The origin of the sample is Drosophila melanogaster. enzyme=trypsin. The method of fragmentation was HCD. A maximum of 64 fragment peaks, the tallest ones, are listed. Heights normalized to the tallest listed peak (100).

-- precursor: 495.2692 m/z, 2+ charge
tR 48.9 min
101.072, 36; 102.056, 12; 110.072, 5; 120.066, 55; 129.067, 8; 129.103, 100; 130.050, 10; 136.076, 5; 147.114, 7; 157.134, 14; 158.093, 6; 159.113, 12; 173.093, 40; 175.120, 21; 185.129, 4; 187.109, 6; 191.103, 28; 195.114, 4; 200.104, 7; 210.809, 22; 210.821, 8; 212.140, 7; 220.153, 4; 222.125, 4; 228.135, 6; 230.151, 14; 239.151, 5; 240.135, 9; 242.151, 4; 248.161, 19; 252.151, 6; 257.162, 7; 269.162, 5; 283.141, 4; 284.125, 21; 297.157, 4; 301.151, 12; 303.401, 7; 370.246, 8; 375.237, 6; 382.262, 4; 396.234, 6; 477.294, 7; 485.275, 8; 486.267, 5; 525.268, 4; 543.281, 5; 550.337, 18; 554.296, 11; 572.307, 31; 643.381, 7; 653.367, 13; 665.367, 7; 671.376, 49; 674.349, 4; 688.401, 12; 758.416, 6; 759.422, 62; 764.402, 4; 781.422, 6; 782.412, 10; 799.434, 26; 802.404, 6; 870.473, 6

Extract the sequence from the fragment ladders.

The precursor sits at m/z 495.2692 with charge 2+, so the neutral mass is 988.524 Da.

b series, read from the N-terminus, beginning at a proton (1.007):
b2 257.162: +256.155 = a gap consistent with K + Q
b3 370.246: +113.084 = L/I
b4 485.275: +115.029 = D
b5 572.307: +87.032 = S
b6 671.376: +99.069 = V
b7 799.434: +128.058 = Q
b8 870.473: +71.039 = A
Delta (MH+ - H2O - last b): 101.05 = T

Combined: [gap 256.155]LDSVQAT. These steps give only the mass of each gap. Leu and Ile weigh the same, so both are written L.

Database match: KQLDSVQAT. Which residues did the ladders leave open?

- KQ: calculated 256.154, observed 256.155
The whole peptide comes to 988.519 Da, against 988.524 measured.

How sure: 0.99
Peaks accounted for:
120.066 y1+
671.376 b6+
173.093 y2-H2O+
101.072 Imm-Q
572.307 b5+
191.103 y2+
799.434 b7+
653.367 b6-H2O+
301.151 y3-H2O+
102.056 y1-H2O+
554.296 b5-H2O+
782.412 b7-NH3+
240.135 b2-NH3+
485.275 b4+
370.246 b3+
643.381 a6+
257.162 b2+
781.422 b7-H2O+
870.473 b8+
239.151 b2-H2O+
486.267 p-H2O++